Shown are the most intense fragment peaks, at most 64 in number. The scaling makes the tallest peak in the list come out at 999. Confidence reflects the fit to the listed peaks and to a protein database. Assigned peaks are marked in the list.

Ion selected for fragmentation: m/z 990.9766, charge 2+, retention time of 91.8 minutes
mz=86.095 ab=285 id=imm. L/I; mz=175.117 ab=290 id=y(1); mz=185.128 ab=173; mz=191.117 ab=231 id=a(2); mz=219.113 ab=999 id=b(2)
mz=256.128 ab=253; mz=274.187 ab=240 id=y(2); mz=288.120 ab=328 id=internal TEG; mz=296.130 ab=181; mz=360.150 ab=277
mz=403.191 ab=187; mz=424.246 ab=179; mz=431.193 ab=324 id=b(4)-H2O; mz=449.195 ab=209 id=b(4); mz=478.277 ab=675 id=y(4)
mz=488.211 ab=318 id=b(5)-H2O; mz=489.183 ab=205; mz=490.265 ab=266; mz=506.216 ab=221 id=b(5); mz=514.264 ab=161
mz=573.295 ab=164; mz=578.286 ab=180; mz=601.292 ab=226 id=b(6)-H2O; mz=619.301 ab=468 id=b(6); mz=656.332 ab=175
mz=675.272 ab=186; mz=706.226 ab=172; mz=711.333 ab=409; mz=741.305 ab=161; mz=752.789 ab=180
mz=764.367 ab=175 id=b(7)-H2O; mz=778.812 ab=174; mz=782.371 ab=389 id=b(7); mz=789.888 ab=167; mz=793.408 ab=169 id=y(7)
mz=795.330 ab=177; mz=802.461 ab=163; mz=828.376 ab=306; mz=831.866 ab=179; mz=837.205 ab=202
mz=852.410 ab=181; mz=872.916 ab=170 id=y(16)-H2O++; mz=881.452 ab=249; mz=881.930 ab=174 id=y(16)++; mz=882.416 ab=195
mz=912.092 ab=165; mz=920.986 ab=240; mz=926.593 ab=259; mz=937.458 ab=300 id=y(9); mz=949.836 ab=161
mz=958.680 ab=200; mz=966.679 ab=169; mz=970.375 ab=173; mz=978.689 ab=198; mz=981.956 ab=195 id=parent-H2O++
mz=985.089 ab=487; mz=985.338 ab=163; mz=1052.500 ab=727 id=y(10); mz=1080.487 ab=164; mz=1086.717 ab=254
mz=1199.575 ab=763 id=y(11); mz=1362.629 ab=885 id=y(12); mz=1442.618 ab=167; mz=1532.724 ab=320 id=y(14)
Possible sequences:
- AFTEGIYFDGSSIDGFVR (confidence 99%)
Chemical formula: C91H129N21O29; Theoretical neutral mass: 1979.9265 Da; Mass error: +6.1 ppm; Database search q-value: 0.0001; Species: Haloferax mediterranei

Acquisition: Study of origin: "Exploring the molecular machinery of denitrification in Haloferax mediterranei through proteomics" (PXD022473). The material is from Haloferax mediterranei ATCC 33500. Experimental condition: strain: R-4 (ATCC 33500); material: membrane fraction (detergent micelles); genotype: wild type; treatment: anaerobic with 50 mM nitrate (denitrifying); time: 6 days anaerobic incubation; medium: 20% salt water with 0.5% yeast extract; extract: Triton X-100 solubilised membrane proteins; method: reversed-phase peptide LC, positive ESI QTOF, Auto MS/MS. The protein sample was treated with trypsin for digestion. Precursor fragmentation: CID.